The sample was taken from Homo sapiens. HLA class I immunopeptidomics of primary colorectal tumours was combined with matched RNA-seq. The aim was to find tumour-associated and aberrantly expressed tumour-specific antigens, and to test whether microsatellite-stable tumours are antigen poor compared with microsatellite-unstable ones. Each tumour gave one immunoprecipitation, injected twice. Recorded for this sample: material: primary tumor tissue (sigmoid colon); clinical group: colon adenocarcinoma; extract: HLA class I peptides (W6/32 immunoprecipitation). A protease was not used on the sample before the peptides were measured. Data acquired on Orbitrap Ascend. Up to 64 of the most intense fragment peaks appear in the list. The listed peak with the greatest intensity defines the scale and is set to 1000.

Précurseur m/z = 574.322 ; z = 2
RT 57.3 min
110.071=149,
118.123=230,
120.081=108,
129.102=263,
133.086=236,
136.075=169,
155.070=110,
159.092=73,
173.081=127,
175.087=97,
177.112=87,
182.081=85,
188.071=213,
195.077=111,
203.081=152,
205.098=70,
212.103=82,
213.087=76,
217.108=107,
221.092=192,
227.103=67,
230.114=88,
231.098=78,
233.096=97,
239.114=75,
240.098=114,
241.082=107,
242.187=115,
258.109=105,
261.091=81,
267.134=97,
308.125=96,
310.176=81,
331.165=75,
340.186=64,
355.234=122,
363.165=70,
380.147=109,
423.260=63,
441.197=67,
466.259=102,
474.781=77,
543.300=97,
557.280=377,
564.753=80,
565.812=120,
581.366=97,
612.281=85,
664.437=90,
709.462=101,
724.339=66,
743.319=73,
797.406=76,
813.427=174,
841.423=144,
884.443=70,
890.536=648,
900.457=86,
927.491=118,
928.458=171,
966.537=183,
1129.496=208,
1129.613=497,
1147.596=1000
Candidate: QEPEIKLKY
Estimated confidence: 0.99
Modified residues: none | Calculated mass: 1146.6285 Da | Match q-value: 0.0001 | Protein match: Transcription factor 20 (TCF20, Q9UGU0) | Protein positions: 1608-1616 | Precursor neutral mass: 1146.629 Da | Residues the ladder does not order: Q1-E2, P3-E4, I5-K6
Assigned peaks: 182.081 y1 +Y, 310.176 y2 +K, 423.260 y3 +L, 664.437 y5 +IK, 890.536 y7 +PE, 258.109 b2 +QE, 240.098 b2-H2O, 241.082 b2-NH3, 474.781 b8-H2O^2+, 230.114 a2, 565.812 prec-NH3^2+, 136.075 immonium Y